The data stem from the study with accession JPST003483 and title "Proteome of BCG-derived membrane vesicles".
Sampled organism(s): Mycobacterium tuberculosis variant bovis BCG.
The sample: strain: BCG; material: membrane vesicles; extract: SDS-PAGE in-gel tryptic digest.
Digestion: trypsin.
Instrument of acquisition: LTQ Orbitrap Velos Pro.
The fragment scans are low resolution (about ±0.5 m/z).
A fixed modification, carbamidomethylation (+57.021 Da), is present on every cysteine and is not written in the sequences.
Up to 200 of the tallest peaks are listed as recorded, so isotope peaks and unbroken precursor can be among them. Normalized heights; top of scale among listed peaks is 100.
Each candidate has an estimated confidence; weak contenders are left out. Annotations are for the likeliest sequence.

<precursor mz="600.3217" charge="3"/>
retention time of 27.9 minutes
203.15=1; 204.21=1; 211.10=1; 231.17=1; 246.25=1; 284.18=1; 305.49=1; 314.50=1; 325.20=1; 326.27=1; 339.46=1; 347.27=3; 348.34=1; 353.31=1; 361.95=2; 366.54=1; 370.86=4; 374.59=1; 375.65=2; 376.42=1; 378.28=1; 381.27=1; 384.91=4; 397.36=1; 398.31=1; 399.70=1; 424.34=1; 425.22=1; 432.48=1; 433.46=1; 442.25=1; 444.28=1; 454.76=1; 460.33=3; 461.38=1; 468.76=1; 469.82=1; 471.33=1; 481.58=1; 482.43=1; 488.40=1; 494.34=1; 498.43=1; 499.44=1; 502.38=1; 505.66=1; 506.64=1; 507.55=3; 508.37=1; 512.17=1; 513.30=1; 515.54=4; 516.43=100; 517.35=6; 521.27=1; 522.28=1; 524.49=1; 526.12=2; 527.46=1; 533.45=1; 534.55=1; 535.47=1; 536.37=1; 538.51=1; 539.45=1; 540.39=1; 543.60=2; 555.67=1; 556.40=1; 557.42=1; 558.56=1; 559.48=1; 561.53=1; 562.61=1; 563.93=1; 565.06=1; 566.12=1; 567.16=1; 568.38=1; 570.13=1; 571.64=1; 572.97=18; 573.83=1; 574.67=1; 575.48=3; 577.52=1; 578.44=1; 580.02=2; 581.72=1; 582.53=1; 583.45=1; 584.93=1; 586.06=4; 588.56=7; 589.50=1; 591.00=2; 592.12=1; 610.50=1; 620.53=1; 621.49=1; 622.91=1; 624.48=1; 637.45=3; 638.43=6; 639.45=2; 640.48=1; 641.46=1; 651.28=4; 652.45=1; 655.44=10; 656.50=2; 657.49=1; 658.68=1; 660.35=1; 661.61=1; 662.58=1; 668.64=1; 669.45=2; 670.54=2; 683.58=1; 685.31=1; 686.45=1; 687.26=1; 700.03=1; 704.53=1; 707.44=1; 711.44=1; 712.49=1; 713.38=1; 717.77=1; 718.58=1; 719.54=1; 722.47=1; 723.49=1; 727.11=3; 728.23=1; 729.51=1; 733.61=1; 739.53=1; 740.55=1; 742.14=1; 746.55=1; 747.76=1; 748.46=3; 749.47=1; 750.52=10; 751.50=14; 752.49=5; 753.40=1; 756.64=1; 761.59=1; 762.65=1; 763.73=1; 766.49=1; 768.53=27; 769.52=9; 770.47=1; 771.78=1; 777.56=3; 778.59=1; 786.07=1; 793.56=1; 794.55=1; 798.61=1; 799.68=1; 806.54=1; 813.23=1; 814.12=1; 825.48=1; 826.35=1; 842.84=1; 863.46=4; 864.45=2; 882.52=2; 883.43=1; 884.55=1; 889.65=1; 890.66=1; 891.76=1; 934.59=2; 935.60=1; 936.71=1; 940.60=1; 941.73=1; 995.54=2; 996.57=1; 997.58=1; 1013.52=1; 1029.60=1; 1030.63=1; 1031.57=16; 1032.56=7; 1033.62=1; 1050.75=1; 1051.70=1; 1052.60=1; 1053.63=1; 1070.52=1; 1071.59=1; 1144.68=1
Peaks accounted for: [(347.27, "y3+"), (460.33, "y4+"), (748.46, "y6+"), (863.46, "y7+"), (1031.57, "y9+"), (516.43, "y9++"), (572.97, "y10++"), (655.44, "b6+"), (768.53, "b7+"), (384.91, "b7++"), (670.54, "b12++"), (727.11, "b13++"), (777.56, "b14++"), (637.45, "b6-H2O+"), (638.43, "b6-NH3+"), (750.52, "b7-H2O+"), (751.50, "b7-NH3+"), (461.38, "y4+ isotope"), (639.45, "b6-NH3+ isotope"), (656.50, "b6+ isotope"), (749.47, "y6+ isotope"), (752.49, "b7-NH3+ isotope"), (769.52, "b7+ isotope"), (864.45, "y7+ isotope"), (1032.56, "y9+ isotope")]
Ranking:
1) QKELGVIPADCQLTAR (99%)
Precursor mass error: +1.4 ppm | Matched intensity: 65% | Bond coverage: 7 of 15 | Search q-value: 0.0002 | Protein: Arylsulfatase AtsD (atsD, A0A2I7W4C5) | Location: 275-290 | Neutral mass: 1797.943 Da